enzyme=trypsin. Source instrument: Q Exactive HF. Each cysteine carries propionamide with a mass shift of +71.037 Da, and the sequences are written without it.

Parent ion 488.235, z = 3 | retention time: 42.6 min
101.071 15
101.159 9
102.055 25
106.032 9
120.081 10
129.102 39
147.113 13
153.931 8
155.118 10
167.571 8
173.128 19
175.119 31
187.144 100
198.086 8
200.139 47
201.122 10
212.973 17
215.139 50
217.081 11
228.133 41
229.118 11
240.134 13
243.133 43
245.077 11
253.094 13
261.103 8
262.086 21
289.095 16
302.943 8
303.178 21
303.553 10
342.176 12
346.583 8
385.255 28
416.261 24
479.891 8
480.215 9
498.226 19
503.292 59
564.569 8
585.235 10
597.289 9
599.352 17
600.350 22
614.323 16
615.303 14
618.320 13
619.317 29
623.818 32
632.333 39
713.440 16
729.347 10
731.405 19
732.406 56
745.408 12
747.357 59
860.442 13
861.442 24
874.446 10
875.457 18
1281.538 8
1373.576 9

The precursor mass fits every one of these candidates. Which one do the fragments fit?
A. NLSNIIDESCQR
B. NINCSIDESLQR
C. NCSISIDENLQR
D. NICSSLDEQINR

Best fit: B

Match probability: 99%
Fragment annotation: 503.292 (y_4), 747.357 (y_6), 200.139 (a_2), 228.133 (b_2), 632.333 (y_5), 175.119 (y_1), 102.055 (Imm-E), 416.261 (y_3), 303.178 (y_2), 614.323 (y_5-H2O), 101.071 (Imm-Q), 615.303 (y_5-NH3), 860.442 (y_7), 342.176 (b_3), 585.235 (b_5-H2O), 729.347 (y_6-H2O)